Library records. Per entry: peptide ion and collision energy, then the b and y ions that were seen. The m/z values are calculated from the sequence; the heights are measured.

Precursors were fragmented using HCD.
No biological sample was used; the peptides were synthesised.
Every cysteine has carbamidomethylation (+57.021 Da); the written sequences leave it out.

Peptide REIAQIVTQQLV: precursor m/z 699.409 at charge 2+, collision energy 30
118.09 6 y1
231.17 24 y2
286.15 2 b2
356.21 14 b6^2+
359.23 11 y3
399.24 5 b3
405.75 30 b7^2+
456.27 30 b8^2+
470.27 11 b4
487.29 2 y4
520.30 9 b9^2+
584.33 46 b10^2+
588.34 4 y5
598.33 32 b5
640.87 22 b11^2+
687.40 1 y6
711.41 57 b6
810.48 100 b7
911.53 33 b8
928.55 1 y8
1039.59 30 b9
1167.65 37 b10
1280.73 2 b11

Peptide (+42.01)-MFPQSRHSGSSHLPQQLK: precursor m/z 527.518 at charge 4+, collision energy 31
147.11 9 y1
260.20 4 y2
307.19 18 y5^2+
321.13 4 b2
363.73 4 y6^2+
388.26 5 y3
432.26 3 y7^2+
461.21 3 b12^3+
475.77 1 y8^2+
516.31 2 y4
521.28 3 y14^3+
531.25 26 b14^3+
547.80 1 y10^2+
563.96 8 y15^3+
596.32 100 y16^3+
613.37 76 y5
622.78 2 b11^2+
645.34 32 y17^3+
659.85 1 y12^2+
691.31 7 b12^2+
726.45 9 y6
781.41 3 y14^2+
845.44 3 y15^2+
863.51 2 y7
924.43 2 b16^2+

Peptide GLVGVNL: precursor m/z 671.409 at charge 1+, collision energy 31
171.11 17 b2
246.14 59 y2
270.18 26 b3
327.20 100 b4
345.21 8 y3
402.23 8 y4
426.27 22 b5
501.30 9 y5
540.31 4 b6

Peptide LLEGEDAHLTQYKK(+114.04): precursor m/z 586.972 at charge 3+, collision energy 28
227.18 24 b2
261.16 13 y1
356.22 2 b3
389.25 7 y2
516.29 4 y7^2+
551.80 5 y8^2+
552.31 9 y3
609.32 4 y9^2+
673.84 3 y10^2+
680.37 2 y4
702.35 38 y11^2+
766.87 100 y12^2+
781.42 12 y5
823.41 37 y13^2+
865.41 1 b8
894.50 7 y6
1031.56 5 y7
1102.60 2 y8

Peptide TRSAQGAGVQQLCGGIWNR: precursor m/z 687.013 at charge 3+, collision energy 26
175.12 5 y1
258.16 2 b2
289.16 10 y2
365.19 7 b8^2+
414.72 13 b9^2+
416.23 3 b4
431.70 14 y7^2+
475.24 25 y3
478.75 14 b10^2+
488.25 7 y8^2+
542.78 40 b11^2+
544.28 12 b5
552.27 5 y9^2+
588.33 5 y4
599.32 28 b12^2+
601.31 6 b6
616.30 8 y10^2+
645.35 14 y5
665.84 1 y11^2+
672.34 21 b7
679.34 6 b13^2+
702.37 54 y6
707.85 2 b14^2+
729.36 35 b8
736.36 5 b15^2+
758.38 3 y14^2+
792.90 3 b16^2+
828.43 46 b9
862.40 100 y7
885.94 3 b17^2+
956.49 20 b10
975.48 35 y8
1084.55 14 b11
1103.54 19 y9
1197.63 8 b12
1231.60 9 y10

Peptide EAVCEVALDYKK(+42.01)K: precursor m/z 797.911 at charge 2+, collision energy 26
147.11 13 y1
201.09 37 b2
300.16 20 b3
317.22 25 y2
445.31 10 y3
460.19 14 b4
568.32 4 y9^2+
589.23 24 b5
608.38 36 y4
648.34 74 y10^2+
688.30 21 b6
697.87 76 y11^2+
723.40 45 y5
733.39 15 y12^2+
759.33 18 b7
836.49 49 y6
872.42 9 b8
907.52 100 y7
987.45 9 b9
1006.59 60 y8
1135.64 51 y9
1278.60 3 b11
1295.67 52 y10
1394.73 7 y11
1448.71 9 b12

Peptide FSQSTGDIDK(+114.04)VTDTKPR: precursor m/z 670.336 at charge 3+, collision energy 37
175.12 10 y1
235.11 12 b2
251.16 3 y4^2+
272.17 47 y2
359.20 6 y6^2+
363.17 2 b3
400.27 13 y3
408.73 1 y7^2+
450.20 1 b4
501.31 81 y4
529.80 8 y8^2+
587.31 10 y9^2+
616.34 30 y5
643.86 9 y10^2+
701.37 6 y11^2+
717.39 100 y6
729.88 5 y12^2+
780.40 6 y13^2+
816.46 67 y7
823.92 6 y14^2+
931.47 2 y16^2+
1058.60 25 y8
1173.62 37 y9
1286.71 9 y10
1401.73 3 y11
1458.75 8 y12
1559.80 2 y13

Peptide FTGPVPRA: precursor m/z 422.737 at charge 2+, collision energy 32
249.12 8 b2
270.17 10 y5^2+
298.68 2 y6^2+
343.21 37 y3
442.28 11 y4
539.33 26 y5
596.35 100 y6
697.40 28 y7

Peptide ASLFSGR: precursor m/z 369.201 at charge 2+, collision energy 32
159.08 12 b2
175.12 11 y1
232.14 5 y2
233.62 1 y4^2+
272.16 3 b3
319.17 44 y3
466.24 100 y4
579.32 36 y5
666.36 16 y6

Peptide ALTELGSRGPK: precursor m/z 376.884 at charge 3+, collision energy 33
147.11 26 y1
185.13 25 b2
244.17 6 y2
301.19 10 y3
357.72 36 y7^2+
422.24 12 y8^2+
457.29 3 y4
472.76 30 y9^2+
529.30 3 y10^2+
544.32 11 y5
585.32 5 b6
601.34 100 y6
714.43 89 y7
843.47 15 y8
944.52 4 y9

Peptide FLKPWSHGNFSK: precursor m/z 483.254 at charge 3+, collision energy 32
147.11 17 y1
234.14 13 y2
261.16 12 b2
345.17 13 y6^2+
381.21 8 y3
388.69 4 y7^2+
389.25 1 b3
477.25 6 b8^2+
481.73 11 y8^2+
495.26 4 y4
530.25 100 y9^2+
534.27 10 b9^2+
552.28 30 y5
594.30 57 y10^2+
607.81 3 b10^2+
650.84 6 y11^2+
689.34 14 y6
776.37 30 y7
962.45 14 y8
1059.50 23 y9

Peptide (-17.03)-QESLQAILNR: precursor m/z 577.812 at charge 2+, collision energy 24
175.12 6 y1
241.08 1 b2
289.16 28 y2
328.11 9 b3
357.72 7 y6^2+
402.25 100 y3
414.26 5 y7^2+
441.20 29 b4
457.77 3 y8^2+
515.33 41 y4
569.26 28 b5
586.37 79 y5
640.29 70 b6
714.43 43 y6
753.38 16 b7
827.51 2 y7
866.46 2 b8

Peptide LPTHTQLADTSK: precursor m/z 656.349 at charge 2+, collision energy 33
147.11 23 y1
211.14 17 b2
234.14 29 y2
312.19 5 b3
335.19 46 y3
449.25 12 b4
450.22 12 y4
489.26 6 b9^2+
500.76 46 y9^2+
521.26 16 y5
550.30 7 b5
551.28 30 y10^2+
599.81 100 y11^2+
634.34 20 y6
678.36 10 b6
762.40 18 y7
791.44 6 b7
862.48 7 b8
863.45 57 y8
977.51 20 b9
1000.51 21 y9
1078.55 6 b10
1101.55 33 y10
1165.58 4 b11
1198.61 6 y11